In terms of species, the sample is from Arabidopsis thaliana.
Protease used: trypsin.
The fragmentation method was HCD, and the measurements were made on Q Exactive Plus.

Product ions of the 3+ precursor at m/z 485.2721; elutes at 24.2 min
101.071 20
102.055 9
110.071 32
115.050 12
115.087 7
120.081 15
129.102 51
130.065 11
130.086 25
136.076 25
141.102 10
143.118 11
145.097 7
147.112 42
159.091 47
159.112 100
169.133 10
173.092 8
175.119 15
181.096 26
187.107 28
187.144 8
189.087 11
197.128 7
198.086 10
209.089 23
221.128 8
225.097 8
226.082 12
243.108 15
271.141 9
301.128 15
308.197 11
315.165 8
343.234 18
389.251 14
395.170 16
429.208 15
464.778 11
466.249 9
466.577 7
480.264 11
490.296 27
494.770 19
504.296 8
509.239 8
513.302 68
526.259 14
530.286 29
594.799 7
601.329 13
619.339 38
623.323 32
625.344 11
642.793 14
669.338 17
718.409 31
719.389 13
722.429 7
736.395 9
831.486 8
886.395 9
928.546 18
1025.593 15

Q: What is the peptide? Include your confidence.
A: SVQNPPLVETK(+114.04)K [99%]

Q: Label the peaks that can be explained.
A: 147.112 y1, 389.251 y2, 490.296 y3, 619.339 y4, 718.409 y5, 831.486 y6, 928.546 y7, 464.778 y7^2+, 1025.593 y8, 513.302 y8^2+, 187.107 b2, 315.165 b3, 429.208 b4, 526.259 b5, 736.395 b7, 129.102 y1-H2O, 130.086 y1-NH3, 601.329 y4-H2O, 504.296 y8-H2O^2+, 625.344 y10-H2O^2+, 509.239 b5-NH3, 159.112 a2, 243.108 QN internal, 308.197 PPL internal, 101.071 immonium Q, 102.055 immonium E

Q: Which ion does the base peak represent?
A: It is a2 at m/z 159.112: the first 2 residues (SV), charge 1+, minus CO.